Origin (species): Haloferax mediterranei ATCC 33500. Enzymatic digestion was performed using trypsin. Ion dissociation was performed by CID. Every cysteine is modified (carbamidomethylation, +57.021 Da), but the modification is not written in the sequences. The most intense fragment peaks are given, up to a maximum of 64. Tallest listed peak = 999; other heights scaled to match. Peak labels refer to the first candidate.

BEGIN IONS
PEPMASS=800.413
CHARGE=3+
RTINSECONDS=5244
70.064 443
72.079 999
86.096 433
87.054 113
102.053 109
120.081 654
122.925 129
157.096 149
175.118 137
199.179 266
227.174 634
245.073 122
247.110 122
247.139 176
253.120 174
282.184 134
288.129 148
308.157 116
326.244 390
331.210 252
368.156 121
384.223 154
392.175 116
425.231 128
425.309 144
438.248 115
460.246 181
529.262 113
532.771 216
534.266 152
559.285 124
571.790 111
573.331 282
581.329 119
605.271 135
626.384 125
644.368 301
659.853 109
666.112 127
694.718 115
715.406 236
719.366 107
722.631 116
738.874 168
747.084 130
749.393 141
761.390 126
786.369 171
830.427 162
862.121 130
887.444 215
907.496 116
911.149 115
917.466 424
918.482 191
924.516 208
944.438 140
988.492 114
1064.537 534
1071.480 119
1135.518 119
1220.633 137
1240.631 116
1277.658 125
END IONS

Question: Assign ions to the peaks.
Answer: {"imm(P)": 70.064, "imm(V)": 72.079, "imm(L/I)": 86.096, "imm(N)": 87.054, "imm(F)": 120.081, "internal GV": 157.096, "y1": 175.118, "a2": 199.179, "b2": 227.174, "b3": 326.244, "y3": 331.210, "b4": 425.309, "y4": 460.246, "y10 2+": 532.771, "internal PTGGVF": 559.285, "y5": 573.331, "b6": 626.384, "y6": 644.368, "y7": 715.406, "y8": 830.427, "y18 2+": 887.444, "b9-NH3": 907.496, "y9": 917.466, "b9": 924.516, "y10": 1064.537, "y12": 1220.633, "y13": 1277.658}

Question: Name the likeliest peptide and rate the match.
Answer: LLVVNSPSNPTGGVFSDAALEGVR [0.90]

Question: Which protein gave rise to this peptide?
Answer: Aminotransferase (avtA, I3R379), residues 168 to 191.